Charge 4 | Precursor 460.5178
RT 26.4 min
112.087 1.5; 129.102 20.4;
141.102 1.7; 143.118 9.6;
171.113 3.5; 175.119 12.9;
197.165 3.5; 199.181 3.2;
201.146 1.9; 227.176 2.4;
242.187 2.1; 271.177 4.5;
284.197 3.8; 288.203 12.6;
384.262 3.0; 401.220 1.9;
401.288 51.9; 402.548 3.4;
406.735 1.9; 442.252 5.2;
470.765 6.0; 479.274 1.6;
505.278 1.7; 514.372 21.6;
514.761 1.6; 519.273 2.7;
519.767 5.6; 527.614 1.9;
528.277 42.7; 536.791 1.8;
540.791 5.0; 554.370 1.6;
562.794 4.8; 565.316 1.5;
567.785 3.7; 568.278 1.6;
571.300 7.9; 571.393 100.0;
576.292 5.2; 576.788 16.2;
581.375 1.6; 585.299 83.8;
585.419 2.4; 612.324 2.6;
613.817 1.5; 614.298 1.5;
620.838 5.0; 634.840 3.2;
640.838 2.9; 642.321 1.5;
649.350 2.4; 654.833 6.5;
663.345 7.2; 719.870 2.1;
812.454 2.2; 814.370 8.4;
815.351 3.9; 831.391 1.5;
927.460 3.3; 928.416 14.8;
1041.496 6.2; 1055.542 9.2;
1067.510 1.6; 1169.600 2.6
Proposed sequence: KILDRGEAGDNVGILLR
Certainty: 99%
Calculated monoisotopic mass: 1838.0374 Da
Error: +2.6 ppm
Intensity explained: 77%
Bond coverage: 11 of 16
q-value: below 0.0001
Protein match: Elongation factor Tu (tuf, F0RA37)
Organism: Cellulophaga lytica
Measured neutral mass: 1838.042 Da
Interpreted peaks:
112.087 1.5 (immonium R-NH3); 129.102 20.4 (n/a);
141.102 1.7 (n/a); 143.118 9.6 (internal-GI-CO);
171.113 3.5 (internal-GI); 175.119 12.9 (y1);
197.165 3.5 (n/a); 199.181 3.2 (internal-IL-CO);
201.146 1.9 (y3++); 227.176 2.4 (internal-IL);
242.187 2.1 (b2); 271.177 4.5 (y2-NH3);
284.197 3.8 (internal-GIL); 288.203 12.6 (y2);
384.262 3.0 (y3-NH3); 401.220 1.9 (n/a);
401.288 51.9 (y3); 402.548 3.4 (n/a);
406.735 1.9 (b7++); 442.252 5.2 (b8++);
470.765 6.0 (b9++); 479.274 1.6 (n/a);
505.278 1.7 (n/a); 514.372 21.6 (y4);
514.761 1.6 (n/a); 519.273 2.7 (b10-H2O++);
519.767 5.6 (b10-NH3++); 527.614 1.9 (n/a);
528.277 42.7 (b10++); 536.791 1.8 (n/a);
540.791 5.0 (n/a); 554.370 1.6 (y5-NH3);
562.794 4.8 (n/a); 565.316 1.5 (n/a);
567.785 3.7 (n/a); 568.278 1.6 (n/a);
571.300 7.9 (n/a); 571.393 100.0 (y5);
576.292 5.2 (b11-H2O++); 576.788 16.2 (b11-NH3++);
581.375 1.6 (n/a); 585.299 83.8 (b11++);
585.419 2.4 (n/a); 612.324 2.6 (n/a);
613.817 1.5 (n/a); 614.298 1.5 (n/a);
620.838 5.0 (n/a); 634.840 3.2 (b12++);
640.838 2.9 (n/a); 642.321 1.5 (n/a);
649.350 2.4 (n/a); 654.833 6.5 (b13-NH3++);
663.345 7.2 (b13++); 719.870 2.1 (n/a);
812.454 2.2 (n/a); 814.370 8.4 (n/a);
815.351 3.9 (n/a); 831.391 1.5 (n/a);
927.460 3.3 (n/a); 928.416 14.8 (n/a);
1041.496 6.2 (n/a); 1055.542 9.2 (b10);
1067.510 1.6 (n/a); 1169.600 2.6 (b11)

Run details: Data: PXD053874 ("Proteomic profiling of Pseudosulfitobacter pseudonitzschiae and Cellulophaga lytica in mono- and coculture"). The study covers Cellulophaga lytica and Pseudosulfitobacter pseudonitzschiae. Recorded for this sample: material: cells from agar colonies; medium: RMAR agar (1.2% agar). Cleavage enzyme: trypsin. Spectra were recorded on Orbitrap Exploris 480 using HCD fragmentation.